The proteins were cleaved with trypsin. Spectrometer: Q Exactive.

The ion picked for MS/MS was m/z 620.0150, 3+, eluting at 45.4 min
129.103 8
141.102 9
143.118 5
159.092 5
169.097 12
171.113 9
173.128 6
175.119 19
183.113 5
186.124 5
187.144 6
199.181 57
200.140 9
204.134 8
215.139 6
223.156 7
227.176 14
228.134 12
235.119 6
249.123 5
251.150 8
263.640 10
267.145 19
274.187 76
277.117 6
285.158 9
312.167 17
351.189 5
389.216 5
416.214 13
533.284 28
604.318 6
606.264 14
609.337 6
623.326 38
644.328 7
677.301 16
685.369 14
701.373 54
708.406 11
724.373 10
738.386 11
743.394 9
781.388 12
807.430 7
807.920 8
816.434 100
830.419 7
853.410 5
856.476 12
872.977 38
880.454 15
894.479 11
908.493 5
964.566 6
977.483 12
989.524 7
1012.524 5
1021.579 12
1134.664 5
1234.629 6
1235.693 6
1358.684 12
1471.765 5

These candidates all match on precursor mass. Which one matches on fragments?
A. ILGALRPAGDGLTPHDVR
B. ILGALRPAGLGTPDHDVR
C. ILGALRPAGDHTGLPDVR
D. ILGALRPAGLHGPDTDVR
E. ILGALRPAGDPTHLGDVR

It is A, ILGALRPAGDGLTPHDVR. The matched b and y ions number 15 for A, 8 for B, 9 for C, 7 for D and 9 for E.

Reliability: very high
Interpreted peaks:
ion	m/z
y1	175.119
y2	274.187
y3	389.216
y4++	263.640
y5	623.326
y5++	312.167
y6	724.373
y8	894.479
y12	1234.629
y16++	816.434
y17++	872.977
b2	227.176
b10	964.566
b11	1021.579
b12	1134.664
y14-H2O++	743.394
y16-H2O++	807.430
y16-NH3++	807.920
a2	199.181
int. PA-CO	141.102
int. LG-CO	143.118
int. PA	169.097
int. LG	171.113
int. LT-CO	187.144
int. LT	215.139
int. PH	235.119
Probably mixed in: GDPPKGQTVFEPAPGGFR [z=3] - y5 533.284, y6 604.318, y7 701.373, b8 781.388, y8 830.419, b9 880.454, y9 977.483